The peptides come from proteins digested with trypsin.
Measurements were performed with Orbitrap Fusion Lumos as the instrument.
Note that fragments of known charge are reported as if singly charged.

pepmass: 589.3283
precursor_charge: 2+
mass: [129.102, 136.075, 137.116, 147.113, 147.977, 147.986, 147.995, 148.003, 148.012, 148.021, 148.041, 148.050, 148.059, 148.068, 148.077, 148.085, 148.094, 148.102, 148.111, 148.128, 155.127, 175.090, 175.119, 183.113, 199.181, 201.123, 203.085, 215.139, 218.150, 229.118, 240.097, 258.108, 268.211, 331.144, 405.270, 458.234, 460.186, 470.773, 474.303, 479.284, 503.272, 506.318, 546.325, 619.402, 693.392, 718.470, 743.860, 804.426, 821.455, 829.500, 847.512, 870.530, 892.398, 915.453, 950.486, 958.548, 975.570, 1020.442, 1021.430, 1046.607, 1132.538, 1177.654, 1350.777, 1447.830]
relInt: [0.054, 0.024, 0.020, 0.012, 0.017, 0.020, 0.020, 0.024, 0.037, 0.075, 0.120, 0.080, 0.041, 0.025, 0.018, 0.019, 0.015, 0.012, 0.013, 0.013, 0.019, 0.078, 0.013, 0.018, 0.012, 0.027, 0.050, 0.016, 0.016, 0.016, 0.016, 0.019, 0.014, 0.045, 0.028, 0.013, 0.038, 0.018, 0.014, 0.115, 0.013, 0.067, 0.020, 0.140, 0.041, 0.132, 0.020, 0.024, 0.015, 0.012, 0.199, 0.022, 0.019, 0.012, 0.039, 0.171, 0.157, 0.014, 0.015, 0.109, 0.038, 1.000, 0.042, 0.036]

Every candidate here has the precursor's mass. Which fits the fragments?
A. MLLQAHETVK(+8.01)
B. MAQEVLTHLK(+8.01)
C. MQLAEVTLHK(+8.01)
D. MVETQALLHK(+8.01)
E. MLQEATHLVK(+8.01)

The answer is B. b and y ions matched: 2 for A, 12 for B, 4 for C, 3 for D and 2 for E.

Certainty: confident
Ions assigned: {"137.116": "y1-H2O", "155.127": "y1", "175.090": "a2", "203.085": "b2", "268.211": "y2", "331.144": "b3", "405.270": "y3", "460.186": "b4", "479.284": "y8-H2O^2", "506.318": "y4", "619.402": "y5", "718.470": "y6", "829.500": "y7-H2O", "847.512": "y7", "958.548": "y8-NH3", "975.570": "y8", "1046.607": "y9", "1177.654": "p"}